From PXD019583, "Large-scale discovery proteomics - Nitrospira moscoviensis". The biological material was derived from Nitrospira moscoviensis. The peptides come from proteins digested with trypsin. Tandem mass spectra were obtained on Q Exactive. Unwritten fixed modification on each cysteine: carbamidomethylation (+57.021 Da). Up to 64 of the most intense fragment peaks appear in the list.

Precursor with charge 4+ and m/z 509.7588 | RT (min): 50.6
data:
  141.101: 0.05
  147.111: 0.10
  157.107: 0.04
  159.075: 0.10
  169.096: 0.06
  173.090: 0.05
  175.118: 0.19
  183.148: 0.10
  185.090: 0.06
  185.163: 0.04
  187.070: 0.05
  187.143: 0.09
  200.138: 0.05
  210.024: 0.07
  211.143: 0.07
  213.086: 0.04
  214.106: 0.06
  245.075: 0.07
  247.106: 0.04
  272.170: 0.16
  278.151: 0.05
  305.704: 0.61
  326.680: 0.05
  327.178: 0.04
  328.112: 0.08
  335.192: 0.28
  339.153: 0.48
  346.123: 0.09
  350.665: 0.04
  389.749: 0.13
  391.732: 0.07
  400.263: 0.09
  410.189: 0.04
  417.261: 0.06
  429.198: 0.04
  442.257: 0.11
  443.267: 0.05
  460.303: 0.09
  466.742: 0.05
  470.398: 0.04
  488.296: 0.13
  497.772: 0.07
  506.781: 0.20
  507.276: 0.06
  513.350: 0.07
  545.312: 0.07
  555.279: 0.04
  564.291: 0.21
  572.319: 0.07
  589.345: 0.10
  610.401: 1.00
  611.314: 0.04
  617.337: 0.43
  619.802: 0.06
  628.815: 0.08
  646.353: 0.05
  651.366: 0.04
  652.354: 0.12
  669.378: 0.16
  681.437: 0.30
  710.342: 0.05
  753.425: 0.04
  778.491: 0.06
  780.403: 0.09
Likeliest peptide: RLFAEYEDETLPSGRPR
ID confidence: secure
PTMs: none
Elemental formula: C89H138N26O29
Mass error: -3.0 ppm
Matched intensity: 42%
Bonds covered: 12 of 16
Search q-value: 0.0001
From protein: Putative Helicase (N-terminal) (NITMOv2_2416, A0A0K2GCZ4)
Position in protein: 336-352
Peak assignments: y_1+ at 175.118; y_2+ at 272.170; y_5+ at 572.319; y_6+ at 669.378; y_6++ at 335.192; y_7++ at 391.732; y_8++ at 442.257; y_9++ at 506.781; y_10++ at 564.291; y_11++ at 628.815; y_12++ at 710.342; b_3+ at 417.261; b_4+ at 488.296; b_5+ at 617.337; b_6+ at 780.403; y_1-H2O+ at 157.107; y_5-NH3++ at 278.151; y_6-H2O+ at 651.366; y_6-NH3+ at 652.354; y_6-NH3++ at 326.680; y_9-H2O++ at 497.772; y_10-H2O++ at 555.279; y_11-H2O++ at 619.802; a_4+ at 460.303; a_5+ at 589.345; internal DET-H2O at 328.112; internal DET at 346.123